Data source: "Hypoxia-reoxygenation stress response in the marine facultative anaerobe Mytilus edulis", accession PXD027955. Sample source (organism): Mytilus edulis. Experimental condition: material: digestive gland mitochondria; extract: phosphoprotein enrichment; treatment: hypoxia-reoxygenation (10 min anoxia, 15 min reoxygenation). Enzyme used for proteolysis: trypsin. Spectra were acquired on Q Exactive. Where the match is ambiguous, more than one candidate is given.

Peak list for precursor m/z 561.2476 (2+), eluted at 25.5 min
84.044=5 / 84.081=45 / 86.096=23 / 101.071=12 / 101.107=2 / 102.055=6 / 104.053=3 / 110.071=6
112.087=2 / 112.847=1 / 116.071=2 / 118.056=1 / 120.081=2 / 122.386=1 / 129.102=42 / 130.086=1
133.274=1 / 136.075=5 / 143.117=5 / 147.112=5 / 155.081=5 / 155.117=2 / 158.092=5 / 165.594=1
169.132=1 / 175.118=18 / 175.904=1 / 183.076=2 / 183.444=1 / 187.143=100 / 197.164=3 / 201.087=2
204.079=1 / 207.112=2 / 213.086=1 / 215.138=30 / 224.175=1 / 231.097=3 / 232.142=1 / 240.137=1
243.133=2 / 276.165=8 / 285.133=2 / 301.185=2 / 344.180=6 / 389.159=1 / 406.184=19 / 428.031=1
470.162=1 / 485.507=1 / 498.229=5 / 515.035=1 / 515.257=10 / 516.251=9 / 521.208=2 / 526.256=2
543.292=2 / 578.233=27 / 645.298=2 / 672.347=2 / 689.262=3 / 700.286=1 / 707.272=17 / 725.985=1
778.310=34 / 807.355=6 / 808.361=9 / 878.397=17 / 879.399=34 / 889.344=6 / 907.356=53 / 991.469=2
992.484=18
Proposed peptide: TLEAEGDC[+57.0215]AR - 99%
Chemical formula: C43H72N14O19S
Explained intensity: 55%
Bonds covered: 7 of 9
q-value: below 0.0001
Neutral mass: 1120.481 Da
Peak annotations: 84.044 -> E-H2O immonium; 86.096 -> L/I immonium; 102.055 -> E immonium; 112.087 -> R-NH3 immonium; 158.092 -> y1-NH3; 175.118 -> y1; 183.076 -> int EA-H2O; 187.143 -> a2; 201.087 -> int EA; 215.138 -> b2; 243.133 -> int LE; 344.180 -> b3; 389.159 -> y3-NH3; 406.184 -> y3; 521.208 -> y4; 578.233 -> y5; 689.262 -> y6-H2O; 707.272 -> y6; 778.310 -> y7; 889.344 -> y8-H2O; 907.356 -> y8